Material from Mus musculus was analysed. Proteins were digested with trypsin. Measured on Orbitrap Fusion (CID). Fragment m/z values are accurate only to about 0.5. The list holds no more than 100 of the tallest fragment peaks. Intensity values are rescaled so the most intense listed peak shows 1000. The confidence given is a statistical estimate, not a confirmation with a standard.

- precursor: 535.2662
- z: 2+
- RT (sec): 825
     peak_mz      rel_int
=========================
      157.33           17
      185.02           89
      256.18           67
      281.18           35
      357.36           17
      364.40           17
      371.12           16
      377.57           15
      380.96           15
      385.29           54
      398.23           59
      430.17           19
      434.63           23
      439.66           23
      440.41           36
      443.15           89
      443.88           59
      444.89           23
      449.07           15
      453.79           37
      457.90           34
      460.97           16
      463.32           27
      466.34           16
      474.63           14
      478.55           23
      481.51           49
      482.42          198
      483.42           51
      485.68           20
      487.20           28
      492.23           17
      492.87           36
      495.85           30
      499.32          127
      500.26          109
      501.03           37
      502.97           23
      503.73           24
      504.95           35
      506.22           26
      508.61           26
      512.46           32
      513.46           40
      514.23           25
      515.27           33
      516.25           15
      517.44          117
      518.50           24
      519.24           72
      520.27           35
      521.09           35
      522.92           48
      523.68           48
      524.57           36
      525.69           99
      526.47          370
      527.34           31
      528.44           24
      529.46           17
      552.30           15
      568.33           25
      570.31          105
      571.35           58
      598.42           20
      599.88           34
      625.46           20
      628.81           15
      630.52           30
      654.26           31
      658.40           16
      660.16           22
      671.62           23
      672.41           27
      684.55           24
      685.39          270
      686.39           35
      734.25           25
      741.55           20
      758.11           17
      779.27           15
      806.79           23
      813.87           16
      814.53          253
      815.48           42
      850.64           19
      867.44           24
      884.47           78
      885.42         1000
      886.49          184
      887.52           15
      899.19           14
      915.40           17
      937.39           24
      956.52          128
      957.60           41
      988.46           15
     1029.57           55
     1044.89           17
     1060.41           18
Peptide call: LAAEDATNEK[Label:13C(6)15N(2)]
How sure: high
Modifications: a heavy SILAC label on K10
Monoisotopic mass: 1068.5179 Da
Backbone bonds with an ion: 7 of 9
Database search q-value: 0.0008
Organism: Mus musculus
Ion assignments: y(3) = 398.23; y(4) = 499.32; y(5) = 570.31; y(6) = 685.39; y(7) = 814.53; y(8) = 885.42; y(8) 2+ = 443.15; y(9) = 956.52; b(2) = 185.02; b(3) = 256.18; b(4) = 385.29; b(6) = 571.35; b(7) = 672.41; y(8)-H2O = 867.44; b(7)-H2O = 654.26; p-H2O 2+ = 526.47; y(6) iso1 = 686.39; y(7) iso1 = 815.48; y(8) iso1 = 886.49; y(9) iso1 = 957.60